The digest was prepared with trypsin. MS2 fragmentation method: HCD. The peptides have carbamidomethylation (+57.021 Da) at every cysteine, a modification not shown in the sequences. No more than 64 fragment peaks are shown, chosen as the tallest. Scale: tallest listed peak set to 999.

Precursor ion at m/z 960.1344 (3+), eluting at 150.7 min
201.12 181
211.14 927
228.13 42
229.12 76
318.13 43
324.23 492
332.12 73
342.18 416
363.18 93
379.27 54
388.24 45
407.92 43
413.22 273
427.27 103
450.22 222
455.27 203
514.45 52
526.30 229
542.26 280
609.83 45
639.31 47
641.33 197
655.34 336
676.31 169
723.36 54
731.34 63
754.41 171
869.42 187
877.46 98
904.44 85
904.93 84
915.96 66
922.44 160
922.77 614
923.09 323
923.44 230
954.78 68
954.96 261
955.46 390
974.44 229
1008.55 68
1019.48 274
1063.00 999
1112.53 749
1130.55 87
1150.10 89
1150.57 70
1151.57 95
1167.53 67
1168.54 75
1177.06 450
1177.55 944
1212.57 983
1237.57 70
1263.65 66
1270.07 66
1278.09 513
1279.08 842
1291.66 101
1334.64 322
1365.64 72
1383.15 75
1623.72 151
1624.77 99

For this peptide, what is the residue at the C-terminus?
K, that is, lysine.

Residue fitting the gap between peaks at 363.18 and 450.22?
Spacing 87.04 -> serine (S), residue mass 87.03.

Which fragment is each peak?
363.18 y3 | 450.22 y4 | 676.31 y6 | 974.44 y9 | 1130.55 y10 | 1623.72 y14 | 904.44 y16++ | 954.96 y17++ | 1019.48 y18++ | 1063.00 y19++ | 1112.53 y20++ | 1177.06 y21++ | 1212.57 y22++ | 1278.09 y23++ | 1334.64 y24++ | 1383.15 y25++ | 922.44 y25+++ | 211.14 b2 | 324.23 b3 | 455.27 b4 | 526.30 b5 | 655.34 b6 | 754.41 b7 | 1150.57 b21++ | 1168.54 y21-NH3++ | 427.27 a4 | 201.12 internal EV-CO | 229.12 internal EV | 318.13 internal SET | 332.12 internal MAE | 342.18 internal PLM | 413.22 internal PLMA | 542.26 internal PLMAE | 641.33 internal PLMAEV | 955.46 y17++ M+1 | 1177.55 y21++ M+1

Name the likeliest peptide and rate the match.
LPLMAEVSETALYCGIRPSNPESSEK, probability 0.99